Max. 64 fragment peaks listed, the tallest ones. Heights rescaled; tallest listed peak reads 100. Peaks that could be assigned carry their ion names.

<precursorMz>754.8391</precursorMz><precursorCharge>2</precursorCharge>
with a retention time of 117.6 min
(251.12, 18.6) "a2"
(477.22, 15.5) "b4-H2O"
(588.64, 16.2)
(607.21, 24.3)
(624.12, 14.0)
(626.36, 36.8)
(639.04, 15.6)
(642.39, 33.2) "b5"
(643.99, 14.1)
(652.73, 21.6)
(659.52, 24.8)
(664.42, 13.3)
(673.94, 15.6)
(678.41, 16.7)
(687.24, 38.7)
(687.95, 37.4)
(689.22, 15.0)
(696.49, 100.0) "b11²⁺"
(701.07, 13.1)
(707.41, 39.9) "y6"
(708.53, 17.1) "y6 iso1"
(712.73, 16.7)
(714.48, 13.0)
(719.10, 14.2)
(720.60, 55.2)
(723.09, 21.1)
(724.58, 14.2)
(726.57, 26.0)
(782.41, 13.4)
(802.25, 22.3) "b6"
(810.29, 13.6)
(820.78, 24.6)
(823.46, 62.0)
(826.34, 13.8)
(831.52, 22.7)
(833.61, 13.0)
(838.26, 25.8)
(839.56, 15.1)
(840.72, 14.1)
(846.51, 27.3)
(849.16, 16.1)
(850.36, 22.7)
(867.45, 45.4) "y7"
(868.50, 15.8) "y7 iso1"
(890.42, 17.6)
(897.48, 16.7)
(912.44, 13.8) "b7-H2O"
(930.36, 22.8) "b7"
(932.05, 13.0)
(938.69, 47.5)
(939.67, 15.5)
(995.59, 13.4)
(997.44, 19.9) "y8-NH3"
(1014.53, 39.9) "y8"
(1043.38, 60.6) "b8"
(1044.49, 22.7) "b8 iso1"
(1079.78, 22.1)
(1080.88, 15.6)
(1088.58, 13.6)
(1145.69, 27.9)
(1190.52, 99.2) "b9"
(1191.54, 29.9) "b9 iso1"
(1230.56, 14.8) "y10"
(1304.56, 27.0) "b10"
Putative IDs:
1. DYSEFC[Carbamidomethyl]KLFNSV: high
PTMs: carbamidomethylation on C6; Calculated monoisotopic mass: 1507.6653 Da; Error: -1.1 ppm; Matched intensity: 41%; Backbone bonds with an ion: 9 of 11; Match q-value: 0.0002; Taxon: Schizosaccharomyces pombe; Neutral mass: 1507.664 Da; Residues the ladder does not order: D1-Y2, S3-E4

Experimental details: This one is from Schizosaccharomyces pombe OY26. Experimental condition: strain: oy26; material: whole cell lysate; extract: in-gel digest with AspN. Digestion protease: Asp-N. Acquisition details: instrument LTQ Orbitrap Elite, fragmentation CID. The fragment scans are low resolution (about ±0.5 m/z).